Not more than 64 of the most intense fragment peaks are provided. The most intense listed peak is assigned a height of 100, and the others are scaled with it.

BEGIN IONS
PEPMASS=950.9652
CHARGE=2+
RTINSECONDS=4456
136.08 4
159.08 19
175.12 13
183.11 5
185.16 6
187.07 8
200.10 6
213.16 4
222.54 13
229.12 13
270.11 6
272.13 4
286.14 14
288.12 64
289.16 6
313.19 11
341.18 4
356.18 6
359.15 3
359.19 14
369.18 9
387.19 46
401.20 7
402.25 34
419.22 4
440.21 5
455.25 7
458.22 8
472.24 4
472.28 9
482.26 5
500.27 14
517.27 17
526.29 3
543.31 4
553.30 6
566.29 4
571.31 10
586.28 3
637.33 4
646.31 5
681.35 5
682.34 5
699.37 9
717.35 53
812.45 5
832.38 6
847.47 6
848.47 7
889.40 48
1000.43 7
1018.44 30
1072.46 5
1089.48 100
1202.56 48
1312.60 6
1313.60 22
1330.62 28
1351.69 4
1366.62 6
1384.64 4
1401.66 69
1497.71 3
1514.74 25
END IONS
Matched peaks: y1 +R at 175.12 | y2 +N at 289.16 | y3 +I at 402.25 | y4 +D at 517.27 | y5 +E at 646.31 | y6 +A at 717.35 | y7 +D at 832.38 | y8 +G at 889.40 | y9 +E at 1018.44 | y10 +A at 1089.48 | y11 +I at 1202.56 | y12 +Q at 1330.62 | y13 +A at 1401.66 | y14 +I at 1514.74 | b2 +TG at 159.08 | b3 +E at 288.12 | b4 +V at 387.19 | b5 +I at 500.27 | b6 +A at 571.31 | b7 +Q at 699.37 | b8 +I at 812.45 | y2-NH3 at 272.13 | y9-H2O at 1000.43 | y10-NH3 at 1072.46 | y12-H2O at 1312.60 | y12-NH3 at 1313.60 | y14-NH3 at 1497.71 | b3-H2O at 270.11 | b4-H2O at 369.18 | b5-H2O at 482.26 | b6-H2O at 553.30 | b7-H2O at 681.35 | b7-NH3 at 682.34 | a4 at 359.19 | a5 at 472.28 | a6 at 543.31 | VI-CO internal at 185.16 | GE internal at 187.07 | AQ internal at 200.10 | VI internal at 213.16 | EV internal at 229.12 | GEV internal at 286.14 | IAQ internal at 313.19
Potential peptides: {"TGEVIAQIAEGDAEDINR": 0.99}
PTMs: none
Molecular formula: C78H129N23O32
Theoretical neutral mass: 1899.9174 Da
Precursor mass error: -0.8 ppm
Share of listed intensity explained: 88%
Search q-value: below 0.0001
Protein match: aldehyde dehydrogenase (NAD(+)) (KK1_046552, A0A151QQW4)
Neutral mass: 1899.916 Da
Residues the ladder does not order: T1-G2

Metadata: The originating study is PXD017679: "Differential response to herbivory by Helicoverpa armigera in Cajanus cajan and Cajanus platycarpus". The material is from Cajanus cajan. Sample details: material: leaf. The protein sample was treated with trypsin for digestion. The instrument used was Q Exactive HF.